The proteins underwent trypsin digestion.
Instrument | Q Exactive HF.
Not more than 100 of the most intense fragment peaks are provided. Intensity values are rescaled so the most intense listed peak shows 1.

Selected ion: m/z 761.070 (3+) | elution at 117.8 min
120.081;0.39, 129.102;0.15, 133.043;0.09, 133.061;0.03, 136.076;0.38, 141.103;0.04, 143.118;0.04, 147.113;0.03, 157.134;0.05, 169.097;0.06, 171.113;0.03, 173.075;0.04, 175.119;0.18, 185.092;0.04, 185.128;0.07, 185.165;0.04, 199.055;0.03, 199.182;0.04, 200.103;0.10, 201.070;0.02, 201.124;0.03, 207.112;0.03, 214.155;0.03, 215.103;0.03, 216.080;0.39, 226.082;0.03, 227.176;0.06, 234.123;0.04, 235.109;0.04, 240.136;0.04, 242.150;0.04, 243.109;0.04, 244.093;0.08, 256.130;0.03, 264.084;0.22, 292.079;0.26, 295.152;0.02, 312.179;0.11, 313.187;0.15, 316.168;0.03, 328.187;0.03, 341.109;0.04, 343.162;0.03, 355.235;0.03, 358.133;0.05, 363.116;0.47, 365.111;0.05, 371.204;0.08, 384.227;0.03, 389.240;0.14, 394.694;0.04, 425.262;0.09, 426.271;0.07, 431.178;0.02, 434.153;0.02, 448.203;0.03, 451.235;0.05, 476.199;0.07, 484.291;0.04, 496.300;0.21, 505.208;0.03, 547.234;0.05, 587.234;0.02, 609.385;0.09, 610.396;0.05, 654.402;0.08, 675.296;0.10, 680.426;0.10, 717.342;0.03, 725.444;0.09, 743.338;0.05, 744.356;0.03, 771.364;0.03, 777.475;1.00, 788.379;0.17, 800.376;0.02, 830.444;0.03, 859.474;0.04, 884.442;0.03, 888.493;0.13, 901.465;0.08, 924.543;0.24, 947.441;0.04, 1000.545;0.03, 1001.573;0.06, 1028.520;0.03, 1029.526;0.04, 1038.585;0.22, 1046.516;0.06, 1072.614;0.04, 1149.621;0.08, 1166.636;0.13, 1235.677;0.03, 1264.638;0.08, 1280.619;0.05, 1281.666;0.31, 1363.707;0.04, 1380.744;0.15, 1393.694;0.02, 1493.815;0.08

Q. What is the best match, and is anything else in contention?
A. C[Carbamidomethyl]MALAQLLVDQNFPAIAIHR, almost certain

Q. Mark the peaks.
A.
imm. F	120.081
a1	133.043
int PA-CO	141.103
int AL-CO	157.134
int PA	169.097
y1	175.119
int AL	185.128
int LL-CO	199.182
int AQ	200.103
int QL-CO	214.155
int VD	215.103
int LL	227.176
int QL	242.150
int QN	243.109
int DQ	244.093
a2	264.084
b2	292.079
y2-NH3	295.152
y2	312.179
int LAQ	313.187
int MAL	316.168
int LVD	328.187
int VDQ	343.162
int QLL	355.235
b3	363.116
int ALAQ	384.227
y7(2+)	389.240
y3	425.262
int LAQL	426.271
a4	448.203
b4	476.199
y4	496.300
int DQNF	505.208
b5	547.234
y5	609.385
b6	675.296
y6	680.426
y7	777.475
b7	788.379
y15-NH3(2+)	859.474
b8-NH3	884.442
b8	901.465
y8	924.543
y9	1038.585
y10-NH3	1149.621
y10	1166.636
y11-NH3	1264.638
y11	1281.666
y12-NH3	1363.707
y12	1380.744
y13	1493.815

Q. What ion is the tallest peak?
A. m/z 777.475 corresponds to y7, i.e. the last 7 residues (PAIAIHR), charge 1+.

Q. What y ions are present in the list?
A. y1, y2, y3, y4, y5, y6, y7, y8, y9, y10, y11, y12 and y13.